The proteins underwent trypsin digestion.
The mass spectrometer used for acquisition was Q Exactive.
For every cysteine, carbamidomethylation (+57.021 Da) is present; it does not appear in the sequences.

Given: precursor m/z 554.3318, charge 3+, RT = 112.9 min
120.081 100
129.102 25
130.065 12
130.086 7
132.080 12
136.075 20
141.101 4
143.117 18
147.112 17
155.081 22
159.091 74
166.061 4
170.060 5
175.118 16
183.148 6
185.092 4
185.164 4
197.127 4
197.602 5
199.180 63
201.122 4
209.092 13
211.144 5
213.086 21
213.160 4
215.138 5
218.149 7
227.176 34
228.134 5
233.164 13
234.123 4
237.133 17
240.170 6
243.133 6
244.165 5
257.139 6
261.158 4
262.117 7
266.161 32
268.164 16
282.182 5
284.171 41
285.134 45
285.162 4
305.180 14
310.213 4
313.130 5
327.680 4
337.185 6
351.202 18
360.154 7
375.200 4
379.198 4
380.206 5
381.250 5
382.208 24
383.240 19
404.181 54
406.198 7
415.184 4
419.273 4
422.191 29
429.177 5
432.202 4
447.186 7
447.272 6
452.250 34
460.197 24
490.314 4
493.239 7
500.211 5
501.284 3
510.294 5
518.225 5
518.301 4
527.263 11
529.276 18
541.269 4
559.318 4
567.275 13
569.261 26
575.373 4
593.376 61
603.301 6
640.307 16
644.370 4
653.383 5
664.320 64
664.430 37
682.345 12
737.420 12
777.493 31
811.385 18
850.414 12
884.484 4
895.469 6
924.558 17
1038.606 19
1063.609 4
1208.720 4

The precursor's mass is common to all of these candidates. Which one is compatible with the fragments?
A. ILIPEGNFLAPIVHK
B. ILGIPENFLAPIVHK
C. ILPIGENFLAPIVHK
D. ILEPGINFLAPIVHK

Candidate D, ILEPGINFLAPIVHK.

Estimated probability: 0.99
Annotated peaks: 120.081 (F immonium), 129.102 (y1-H2O+), 130.086 (y1-NH3+), 147.112 (y1+), 199.180 (a2+), 227.176 (b2+), 266.161 (y2-H2O+), 268.164 (int PGI), 282.182 (int LAP), 284.171 (y2+), 310.213 (int PIV), 375.200 (int INF), 381.250 (int APIV), 382.208 (int PGIN), 383.240 (y3+), 447.272 (int PIVH), 510.294 (b5+), 529.276 (int PGINF), 593.376 (y5+), 653.383 (y12++), 737.420 (b7+), 777.493 (y7+), 884.484 (b8+), 924.558 (y8+), 1038.606 (y9+), 1208.720 (y11+)
Looks chimeric with: HFHFLEWPDFSAK/3 at m/z 554.27, with 218.149 (y2+), 285.134 (b2+), 305.180 (y3+), 422.191 (b3+), 452.250 (y4+), 567.275 (y5+), 569.261 (b4+), 682.345 (b5+), 811.385 (b6+)